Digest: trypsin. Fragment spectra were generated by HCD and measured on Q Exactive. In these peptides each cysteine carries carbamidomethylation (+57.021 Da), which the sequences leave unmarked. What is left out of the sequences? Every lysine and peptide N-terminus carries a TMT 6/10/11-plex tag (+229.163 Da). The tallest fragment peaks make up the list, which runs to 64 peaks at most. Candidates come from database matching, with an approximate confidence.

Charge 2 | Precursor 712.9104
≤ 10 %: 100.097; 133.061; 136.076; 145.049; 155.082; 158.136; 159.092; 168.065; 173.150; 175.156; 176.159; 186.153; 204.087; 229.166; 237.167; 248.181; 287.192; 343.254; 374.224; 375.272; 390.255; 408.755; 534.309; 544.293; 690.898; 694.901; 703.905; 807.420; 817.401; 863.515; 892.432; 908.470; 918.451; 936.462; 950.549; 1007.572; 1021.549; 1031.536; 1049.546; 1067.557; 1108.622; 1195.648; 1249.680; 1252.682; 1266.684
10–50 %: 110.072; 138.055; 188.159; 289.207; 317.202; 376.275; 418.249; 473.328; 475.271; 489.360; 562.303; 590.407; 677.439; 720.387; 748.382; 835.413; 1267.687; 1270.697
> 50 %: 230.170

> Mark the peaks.
- 376.275: y_1
- 489.360: y_2
- 590.407: y_3
- 677.439: y_4
- 863.515: y_5
- 950.549: y_6
- 1007.572: y_7
- 1108.622: y_8
- 317.202: b_1
- 418.249: b_2
- 475.271: b_3
- 562.303: b_4
- 748.382: b_5
- 835.413: b_6
- 936.462: b_7
- 1049.546: b_8
- 544.293: b_4-H2O
- 817.401: b_6-H2O
- 918.451: b_7-H2O
- 1031.536: b_8-H2O
- 289.207: a_1
- 390.255: a_2
- 534.309: a_4
- 720.387: a_5
- 807.420: a_6
- 908.470: a_7
- 1021.549: a_8
- 703.905: precursor-H2O^2
- 159.092: Imm-W
- 230.170: tag ion

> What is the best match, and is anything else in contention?
STGSWSTLK
Assignment confidence: 0.99

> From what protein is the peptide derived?
Complement factor B (CFB, P00751), residues 78 to 86.